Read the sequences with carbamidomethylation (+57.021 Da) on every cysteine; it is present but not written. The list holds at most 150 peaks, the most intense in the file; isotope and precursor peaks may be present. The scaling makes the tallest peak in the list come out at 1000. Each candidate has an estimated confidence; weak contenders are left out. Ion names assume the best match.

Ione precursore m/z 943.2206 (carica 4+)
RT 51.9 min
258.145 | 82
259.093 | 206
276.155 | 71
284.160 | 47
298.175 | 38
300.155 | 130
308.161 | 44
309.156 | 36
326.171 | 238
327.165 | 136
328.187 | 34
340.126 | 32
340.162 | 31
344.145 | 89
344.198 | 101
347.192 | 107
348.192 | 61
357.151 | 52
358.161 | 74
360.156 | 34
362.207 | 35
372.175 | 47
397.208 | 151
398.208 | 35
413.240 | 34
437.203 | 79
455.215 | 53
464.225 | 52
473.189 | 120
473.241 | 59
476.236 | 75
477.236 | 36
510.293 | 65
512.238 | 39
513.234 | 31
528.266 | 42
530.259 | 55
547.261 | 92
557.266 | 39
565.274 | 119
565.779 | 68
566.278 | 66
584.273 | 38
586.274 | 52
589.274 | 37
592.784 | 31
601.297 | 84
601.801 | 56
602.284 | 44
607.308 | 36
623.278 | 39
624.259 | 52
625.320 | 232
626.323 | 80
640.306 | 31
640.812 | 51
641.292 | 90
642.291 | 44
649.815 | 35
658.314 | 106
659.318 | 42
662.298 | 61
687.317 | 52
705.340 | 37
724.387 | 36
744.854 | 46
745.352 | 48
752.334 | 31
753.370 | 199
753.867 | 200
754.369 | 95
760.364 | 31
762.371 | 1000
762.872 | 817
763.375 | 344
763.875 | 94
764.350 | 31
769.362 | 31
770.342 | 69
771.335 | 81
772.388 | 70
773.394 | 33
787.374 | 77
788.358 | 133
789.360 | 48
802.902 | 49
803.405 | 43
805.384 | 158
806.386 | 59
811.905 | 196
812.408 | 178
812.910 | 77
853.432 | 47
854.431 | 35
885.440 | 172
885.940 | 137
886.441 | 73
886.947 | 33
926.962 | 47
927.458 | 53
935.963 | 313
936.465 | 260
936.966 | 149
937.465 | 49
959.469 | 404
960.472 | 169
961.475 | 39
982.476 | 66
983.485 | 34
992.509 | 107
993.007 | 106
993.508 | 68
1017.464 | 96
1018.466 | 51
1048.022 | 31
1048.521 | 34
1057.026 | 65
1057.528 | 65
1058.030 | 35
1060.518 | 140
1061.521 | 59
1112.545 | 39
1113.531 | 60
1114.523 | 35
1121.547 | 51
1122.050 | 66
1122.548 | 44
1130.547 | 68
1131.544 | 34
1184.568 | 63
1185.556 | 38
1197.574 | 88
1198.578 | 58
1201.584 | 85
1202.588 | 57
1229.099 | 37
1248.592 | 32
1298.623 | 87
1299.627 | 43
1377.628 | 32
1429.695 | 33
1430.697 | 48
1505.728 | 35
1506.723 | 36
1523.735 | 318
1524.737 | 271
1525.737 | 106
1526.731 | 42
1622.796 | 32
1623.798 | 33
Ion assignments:
258.15,y_2-H2O
259.09,int EE
276.16,y_2
284.16,b_3-H2O
298.18,int TPV
300.16,int DLA
309.16,int PQT-H2O
326.17,int PDL
327.17,int PQT
328.19,int IDV
340.16,int THT
344.15,int DVE
344.20,int FVP
347.19,y_3
348.19,int TFV
357.15,int NNQ
358.16,int VEE
360.16,int FPD
362.21,int ITF
372.18,int EEI
397.21,int PDLA
398.21,int PDLA iso1
413.24,int DLAI
464.23,int PQTH
473.19,int DVEE
473.24,int FPDL
476.24,y_4
477.24,y_4 iso1
510.29,int PDLAI
513.23,b_5-NH3
530.26,b_5
565.27,int PQTHT
566.28,int PQTHT iso1
625.32,int PDLAID
626.32,int PDLAID iso1
640.31,b_6-H2O
640.81,y_12-H2O 2+
641.29,b_6-NH3
642.29,b_6-NH3 iso1
649.82,y_12 2+
658.31,b_6
659.32,b_6 iso1
662.30,y_6
753.37,y_14-H2O 2+
753.87,y_14-H2O 2+ iso1
754.37,y_14-H2O 2+ iso2
762.37,y_14 2+
762.87,y_14 2+ iso1
763.38,y_14 2+ iso2
763.88,y_14 2+ iso3
787.37,b_7-H2O
788.36,b_7-NH3
789.36,b_7-NH3 iso1
802.90,y_15-H2O 2+
803.41,y_15-H2O 2+ iso1
805.38,b_7
806.39,b_7 iso1
811.91,y_15 2+
812.41,y_15 2+ iso1
812.91,y_15 2+ iso2
885.44,y_16 2+
885.94,y_16 2+ iso1
886.44,y_16 2+ iso2
886.95,y_16 2+ iso3
926.96,y_17-H2O 2+
927.46,y_17-H2O 2+ iso1
935.96,y_17 2+
936.47,y_17 2+ iso1
936.97,y_17 2+ iso2
937.47,y_17 2+ iso3
959.47,y_9
960.47,y_9 iso1
961.48,y_9 iso2
992.51,y_18 2+
993.01,y_18 2+ iso1
993.51,y_18 2+ iso2
1017.46,b_9
1018.47,b_9 iso1
1048.02,y_19-H2O 2+
1048.52,y_19-H2O 2+ iso1
1057.03,y_19 2+
1057.53,y_19 2+ iso1
1058.03,y_19 2+ iso2
1060.52,y_10
1061.52,y_10 iso1
1112.55,b_10-H2O
1113.53,b_10-NH3
1121.55,y_20 2+
1122.05,y_20 2+ iso1
1122.55,y_20 2+ iso2
1130.55,b_10
1131.54,b_10 iso1
1184.57,b_11-NH3
1197.57,y_11
1198.58,y_11 iso1
1201.58,b_11
1202.59,b_11 iso1
1298.62,y_12
1299.63,y_12 iso1
1429.70,b_13
1430.70,b_13 iso1
1505.73,y_14-H2O
1506.72,y_14-H2O iso1
1523.74,y_14
1524.74,y_14 iso1
1525.74,y_14 iso2
1526.73,y_14 iso3
1622.80,y_15
1623.80,y_15 iso1
Proposed sequence: TSLNNQFPDLAIDVEEITFVPQTHTPVTGEEAEK
Match confidence: confident
Elemental formula: C166H257N41O59
Mass error: +4.3 ppm
Intensity explained: 86%
Backbone bonds with an ion: 22 of 33
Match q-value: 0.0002
Species: Vibrio anguillarum
Observed mass: 3768.853 Da
Order not fixed by the main ion series: T1-N5, P8-D9, I12-D13, P21-Q22, P26-T28, G29-E30, E33-K34

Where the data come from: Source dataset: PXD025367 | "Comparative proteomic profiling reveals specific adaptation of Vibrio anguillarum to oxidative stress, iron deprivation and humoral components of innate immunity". Origin (species): Vibrio anguillarum. The peptides come from proteins digested with trypsin. Acquisition details: instrument Q Exactive, fragmentation HCD.